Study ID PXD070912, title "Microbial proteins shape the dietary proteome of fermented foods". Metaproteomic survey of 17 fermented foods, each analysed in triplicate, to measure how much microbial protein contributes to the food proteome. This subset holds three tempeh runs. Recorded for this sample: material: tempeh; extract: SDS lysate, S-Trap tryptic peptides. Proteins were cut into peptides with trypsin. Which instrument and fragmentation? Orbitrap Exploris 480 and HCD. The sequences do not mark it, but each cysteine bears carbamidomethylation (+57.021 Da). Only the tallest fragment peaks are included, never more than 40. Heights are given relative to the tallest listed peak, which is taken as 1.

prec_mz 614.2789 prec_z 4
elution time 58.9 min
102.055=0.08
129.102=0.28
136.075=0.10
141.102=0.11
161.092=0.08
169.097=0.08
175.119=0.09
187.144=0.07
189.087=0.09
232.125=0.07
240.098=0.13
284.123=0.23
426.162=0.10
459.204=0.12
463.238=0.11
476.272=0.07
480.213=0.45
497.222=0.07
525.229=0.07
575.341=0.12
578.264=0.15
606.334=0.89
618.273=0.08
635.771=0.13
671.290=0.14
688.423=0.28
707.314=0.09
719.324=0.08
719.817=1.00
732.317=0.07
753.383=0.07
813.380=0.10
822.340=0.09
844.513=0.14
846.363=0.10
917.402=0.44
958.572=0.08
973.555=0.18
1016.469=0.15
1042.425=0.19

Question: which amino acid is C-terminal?
R (arginine).

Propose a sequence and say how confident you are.
TSDAKDPMAVPADLGYDEN[Deamidated]CKR (0.98)

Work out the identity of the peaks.
y12++ (719.817) | y12+++ (480.213) | b9 (917.402) | internal-PAD (284.123) | y8 (1042.425) | b10 (1016.469) | y11++ (671.290) | y10++ (635.771) | b9++ (459.204) | internal-PA-CO (141.102) | Imm-Y (136.075) | b8 (846.363) | y6 (822.340) | y5 (707.314) | b2 (189.087) | y1 (175.119) | Imm-E (102.055) | b6 (618.273) | internal-PA (169.097) | a2 (161.092) | y3++ (232.125)

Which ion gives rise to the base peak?
The signal at m/z 719.817 corresponds to y12++, namely the last 12 residues (PADLGYDENCKR), charge 2+.

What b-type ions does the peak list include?
b2, b6, b8, b9 and b10.

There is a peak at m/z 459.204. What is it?
That's b9++ at m/z 459.204, in other words the first 9 residues (TSDAKDPMA), charge 2+.